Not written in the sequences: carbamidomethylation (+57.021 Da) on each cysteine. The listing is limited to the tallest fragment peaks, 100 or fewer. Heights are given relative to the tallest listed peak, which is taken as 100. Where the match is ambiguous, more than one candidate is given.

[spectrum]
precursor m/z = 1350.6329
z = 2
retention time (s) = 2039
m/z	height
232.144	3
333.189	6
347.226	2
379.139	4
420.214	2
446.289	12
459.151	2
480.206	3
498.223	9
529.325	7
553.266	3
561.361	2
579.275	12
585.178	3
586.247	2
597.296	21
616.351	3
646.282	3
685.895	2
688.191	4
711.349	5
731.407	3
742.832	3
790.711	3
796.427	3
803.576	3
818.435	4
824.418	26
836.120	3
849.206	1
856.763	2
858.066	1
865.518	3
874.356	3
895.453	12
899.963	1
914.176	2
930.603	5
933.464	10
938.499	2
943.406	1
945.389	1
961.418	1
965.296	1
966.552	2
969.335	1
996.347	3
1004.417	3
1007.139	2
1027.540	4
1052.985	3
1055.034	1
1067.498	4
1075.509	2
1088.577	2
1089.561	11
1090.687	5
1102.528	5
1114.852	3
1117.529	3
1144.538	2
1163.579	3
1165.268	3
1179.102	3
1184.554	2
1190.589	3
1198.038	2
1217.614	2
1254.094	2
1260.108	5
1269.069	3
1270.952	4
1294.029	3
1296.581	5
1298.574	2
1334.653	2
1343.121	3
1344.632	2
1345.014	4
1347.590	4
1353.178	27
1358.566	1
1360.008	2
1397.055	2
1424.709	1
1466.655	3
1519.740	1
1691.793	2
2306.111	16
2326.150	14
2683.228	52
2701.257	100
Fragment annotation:
* 232.144 = y_2
* 333.189 = y_3
* 1088.577 = y_11
* 498.223 = b_5
* 597.296 = b_6
* 711.349 = b_7
* 824.418 = b_8
* 895.453 = b_9
* 1067.498 = b_11
* 1296.581 = b_13
* 480.206 = b_5-H2O
* 579.275 = b_6-H2O
* 1466.655 = b_15-H2O
* 796.427 = a_8
Proposed peptides:
* (pyro)-QADVTVNIADGDNSTQGVDSNGIITGR [0.90]
PTMs: cyclisation to pyroglutamate on the N-terminus
Formula: C109H178N34O46
Matched intensity: 21%
Bond coverage: 10 of 26
Neutral mass: 2699.251 Da
Residues whose order the peaks leave open: Q1-T5, D10-G11, D12-N13, S14-Q16, G17-I24, G26-R27

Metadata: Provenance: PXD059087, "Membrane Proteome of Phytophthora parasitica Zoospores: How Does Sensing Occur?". The sample is from Phytophthora nicotianae. Recorded for this sample: material: zoospore flagella membrane fraction; time: zoospore stage; medium: V8 liquid medium, then 2% water agar for 7 days, zoospores released in water; extract: membrane-enriched (Mem-PER), SDS-PAGE gel band in-gel tryptic digest. The protease here was trypsin. Instrument | timsTOF Pro.